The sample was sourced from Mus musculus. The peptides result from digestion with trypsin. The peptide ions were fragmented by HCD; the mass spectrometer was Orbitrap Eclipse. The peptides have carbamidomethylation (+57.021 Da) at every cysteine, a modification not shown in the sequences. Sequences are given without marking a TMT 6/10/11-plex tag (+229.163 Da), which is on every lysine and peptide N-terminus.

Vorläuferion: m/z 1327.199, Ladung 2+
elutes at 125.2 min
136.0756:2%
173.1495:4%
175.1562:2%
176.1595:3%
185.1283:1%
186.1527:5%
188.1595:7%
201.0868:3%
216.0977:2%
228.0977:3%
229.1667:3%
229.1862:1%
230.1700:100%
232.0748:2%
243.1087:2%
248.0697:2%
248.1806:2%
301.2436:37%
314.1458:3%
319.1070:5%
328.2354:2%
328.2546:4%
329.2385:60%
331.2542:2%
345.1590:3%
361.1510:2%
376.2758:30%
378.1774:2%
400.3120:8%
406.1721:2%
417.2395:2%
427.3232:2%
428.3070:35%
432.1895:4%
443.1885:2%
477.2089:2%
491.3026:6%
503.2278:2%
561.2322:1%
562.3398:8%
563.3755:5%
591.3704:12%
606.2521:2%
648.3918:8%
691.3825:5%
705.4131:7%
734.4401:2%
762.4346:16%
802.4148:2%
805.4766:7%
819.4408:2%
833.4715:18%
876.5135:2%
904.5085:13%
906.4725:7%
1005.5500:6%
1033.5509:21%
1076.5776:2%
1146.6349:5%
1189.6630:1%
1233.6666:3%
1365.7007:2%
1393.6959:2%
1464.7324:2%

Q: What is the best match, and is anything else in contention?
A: VVYGGGAAEISCALAVSQEADK - very high, 99%

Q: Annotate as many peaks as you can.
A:
- 136.0756: immonium Y
- 185.1283: int AL
- 201.0868: int AE
- 216.0977: int SQ
- 230.1700: tag ion
- 232.0748: int CA
- 243.1087: int GGGA
- 248.0697: int SC
- 301.2436: a1
- 319.1070: int SCA
- 329.2385: b1
- 345.1590: int CAL
- 361.1510: int ISC
- 376.2758: y1
- 400.3120: a2
- 428.3070: b2
- 432.1895: int ISCA
- 491.3026: y2
- 562.3398: y3
- 563.3755: a3
- 591.3704: b3
- 648.3918: b4
- 691.3825: y4
- 705.4131: b5
- 734.4401: a6
- 762.4346: b6
- 802.4148: y5-NH3
- 805.4766: a7
- 819.4408: y5
- 833.4715: b7
- 876.5135: a8
- 904.5085: b8
- 906.4725: y6
- 1005.5500: y7
- 1033.5509: b9
- 1076.5776: y8
- 1146.6349: b10
- 1189.6630: y9
- 1233.6666: b11
- 1365.7007: a12
- 1393.6959: b12
- 1464.7324: b13

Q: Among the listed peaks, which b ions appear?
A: b1, b2, b3, b4, b5, b6, b7, b8, b9, b10, b11, b12 and b13.